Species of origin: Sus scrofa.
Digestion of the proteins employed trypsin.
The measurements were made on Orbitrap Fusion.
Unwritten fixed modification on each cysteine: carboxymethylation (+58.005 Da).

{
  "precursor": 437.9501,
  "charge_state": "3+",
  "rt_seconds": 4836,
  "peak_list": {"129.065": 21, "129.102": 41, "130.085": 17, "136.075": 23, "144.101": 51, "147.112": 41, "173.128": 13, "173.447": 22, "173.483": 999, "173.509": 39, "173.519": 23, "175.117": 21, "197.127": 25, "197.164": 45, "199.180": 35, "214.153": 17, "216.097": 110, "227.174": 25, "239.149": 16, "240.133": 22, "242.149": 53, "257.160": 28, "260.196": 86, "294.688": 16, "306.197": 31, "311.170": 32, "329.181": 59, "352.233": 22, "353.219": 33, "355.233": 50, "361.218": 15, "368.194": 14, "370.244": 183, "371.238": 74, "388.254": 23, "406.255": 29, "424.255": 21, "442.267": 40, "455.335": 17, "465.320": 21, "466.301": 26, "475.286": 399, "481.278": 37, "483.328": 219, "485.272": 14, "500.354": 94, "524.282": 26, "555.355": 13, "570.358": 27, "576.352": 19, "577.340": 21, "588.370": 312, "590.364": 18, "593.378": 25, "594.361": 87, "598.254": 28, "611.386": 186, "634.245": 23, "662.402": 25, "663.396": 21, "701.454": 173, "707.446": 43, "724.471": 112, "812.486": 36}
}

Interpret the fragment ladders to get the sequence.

From precursor m/z 437.9501 and charge 3+, the neutral mass comes to 1310.828 Da.

Start at 19.018 (water plus a proton) and follow the y series from the C-terminus:
y1 147.112: +128.094 = K
y2 260.196: +113.084 = L/I
y3 388.254: +128.058 = Q
y4 475.286: +87.032 = S
y5 588.370: +113.084 = L/I
y6 701.454: +113.084 = L/I
Difference between MH+ and the last y ion: 610.38 = a stretch of undetermined residues

b ladder, read from the N-terminal end, beginning with a proton (1.007):
b2 257.160: +256.153 = a gap, perhaps K + Q
b3 370.244: +113.084 = L/I
b4 483.328: +113.084 = L/I
b5 611.386: +128.058 = Q
b6 724.471: +113.085 = L/I

Partial sequence: [256.153 Da]LLQLLSQLK. L stands for leucine or isoleucine, which have the same mass.

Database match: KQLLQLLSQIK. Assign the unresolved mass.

256.153: KQ, 256.154 by calculation
Total: 1310.829 Da calculated, 1310.828 Da from the precursor.

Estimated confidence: confident
Explained peaks: y1-H2O 129.102, y1-NH3 130.085, y1 147.112, LL-CO internal 199.180, QL-CO internal 214.153, SQ internal 216.097, LL internal 227.174, b2-H2O 239.149, b2-NH3 240.133, QL internal 242.149, b2 257.160, y2 260.196, y5++ 294.688, b5++ 306.197, LSQ-H2O internal 311.170, LSQ internal 329.181, b3-H2O 352.233, b3-NH3 353.219, QLL internal 355.233, b3 370.244, y3 388.254, y7-H2O++ 406.255, QLLS internal 442.267, a4 455.335, b4-H2O 465.320, b4-NH3 466.301, y4 475.286, b4 483.328, y5-H2O 570.358, y5 588.370, b5-H2O 593.378, b5-NH3 594.361, b5 611.386, y6 701.454, b6-NH3 707.446, b6 724.471, y7-NH3 812.486